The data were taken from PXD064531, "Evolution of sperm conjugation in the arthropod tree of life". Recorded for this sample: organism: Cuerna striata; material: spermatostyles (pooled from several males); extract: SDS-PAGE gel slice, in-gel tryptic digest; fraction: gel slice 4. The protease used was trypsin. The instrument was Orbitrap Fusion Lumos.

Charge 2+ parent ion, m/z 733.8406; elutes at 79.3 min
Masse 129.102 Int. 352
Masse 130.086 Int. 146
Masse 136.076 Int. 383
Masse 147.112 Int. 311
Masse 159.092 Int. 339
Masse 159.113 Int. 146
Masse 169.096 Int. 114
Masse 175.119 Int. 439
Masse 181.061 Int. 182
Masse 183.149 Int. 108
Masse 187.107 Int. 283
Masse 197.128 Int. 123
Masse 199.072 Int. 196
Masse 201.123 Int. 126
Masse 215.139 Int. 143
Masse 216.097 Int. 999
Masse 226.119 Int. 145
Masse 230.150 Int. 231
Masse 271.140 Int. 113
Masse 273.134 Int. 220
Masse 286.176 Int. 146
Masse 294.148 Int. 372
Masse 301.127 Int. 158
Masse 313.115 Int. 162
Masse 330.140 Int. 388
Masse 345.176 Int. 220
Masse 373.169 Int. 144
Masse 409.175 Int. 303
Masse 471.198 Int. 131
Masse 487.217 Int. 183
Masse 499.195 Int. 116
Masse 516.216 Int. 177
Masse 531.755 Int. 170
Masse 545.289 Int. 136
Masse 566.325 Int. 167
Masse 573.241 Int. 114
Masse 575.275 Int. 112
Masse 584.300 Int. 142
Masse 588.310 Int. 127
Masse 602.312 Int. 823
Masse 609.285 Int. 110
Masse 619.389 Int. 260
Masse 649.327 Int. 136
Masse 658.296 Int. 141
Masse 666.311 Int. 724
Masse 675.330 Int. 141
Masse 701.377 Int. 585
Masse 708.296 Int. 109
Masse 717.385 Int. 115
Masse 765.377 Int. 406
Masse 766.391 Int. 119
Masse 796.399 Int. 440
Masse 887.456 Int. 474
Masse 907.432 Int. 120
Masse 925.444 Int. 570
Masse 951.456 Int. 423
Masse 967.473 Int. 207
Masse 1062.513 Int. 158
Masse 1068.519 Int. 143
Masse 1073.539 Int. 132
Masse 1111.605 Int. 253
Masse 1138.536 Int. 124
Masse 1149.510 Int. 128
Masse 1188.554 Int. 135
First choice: SQNWWVGSIDM[Oxidation]K
Match probability: 0.99
Theoretical neutral mass: 1465.6660 Da | Cleavages seen: 9 of 11 | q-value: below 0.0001 | Protein: Dihydropteridine reductase (g.10888, A0A1B6F143) | Order not shown by the fragments: S1-Q2, S8-I9
Interpreted peaks: 129.102 y1-H2O, 130.086 y1-NH3, 147.112 y1, 159.092 imm. W, 199.072 b2-NH3, 216.097 b2, 230.150 y2-CH4SO, 294.148 y2, 313.115 b3-NH3, 330.140 b3, 345.176 y3-CH4SO, 373.169 int GSID, 409.175 y3, 499.195 b4-NH3, 516.216 b4, 545.289 y5-CH4SO, 602.312 y6-CH4SO, 609.285 y5, 666.311 y6, 701.377 y7-CH4SO, 765.377 y7, 887.456 y8-CH4SO, 951.456 y8, 1073.539 y9-CH4SO